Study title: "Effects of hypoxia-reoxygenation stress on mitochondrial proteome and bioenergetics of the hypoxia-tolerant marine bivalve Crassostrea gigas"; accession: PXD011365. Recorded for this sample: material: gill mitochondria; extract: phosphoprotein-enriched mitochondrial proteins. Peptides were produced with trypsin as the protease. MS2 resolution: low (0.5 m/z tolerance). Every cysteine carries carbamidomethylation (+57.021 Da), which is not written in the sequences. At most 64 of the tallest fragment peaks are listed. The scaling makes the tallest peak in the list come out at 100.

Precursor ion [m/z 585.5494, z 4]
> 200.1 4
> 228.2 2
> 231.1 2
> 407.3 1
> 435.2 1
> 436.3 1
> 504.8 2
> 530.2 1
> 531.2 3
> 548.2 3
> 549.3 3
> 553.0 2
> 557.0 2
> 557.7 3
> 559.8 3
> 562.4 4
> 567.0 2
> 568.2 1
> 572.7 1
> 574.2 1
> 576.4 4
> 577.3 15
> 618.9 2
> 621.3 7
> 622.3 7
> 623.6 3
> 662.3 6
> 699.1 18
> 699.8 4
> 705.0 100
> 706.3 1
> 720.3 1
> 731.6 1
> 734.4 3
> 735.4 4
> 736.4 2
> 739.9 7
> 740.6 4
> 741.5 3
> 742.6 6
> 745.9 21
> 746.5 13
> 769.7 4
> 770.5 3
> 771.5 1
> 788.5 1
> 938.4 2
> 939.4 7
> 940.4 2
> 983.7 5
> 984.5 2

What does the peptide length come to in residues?
Length: 19 residues.

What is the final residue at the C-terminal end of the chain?
The residue is lysine (K).

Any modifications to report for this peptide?
The answer is no.

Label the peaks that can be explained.
a2 at 200.1; b2 at 228.2; y8++ at 504.8; y9++ at 562.4; y17-H2O+++ or y17-NH3+++ at 699.1; y17+++ at 705.0

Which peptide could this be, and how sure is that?
NIQDLFKDEIDENVLYKDK (confidence 0.99)

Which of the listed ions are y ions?
y8, y9 and y17.

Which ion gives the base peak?
The annotation at m/z 705.0 is y17+++, which stands for the last 17 residues (QDLFKDEIDENVLYKDK), charge 3+.

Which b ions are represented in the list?
b2.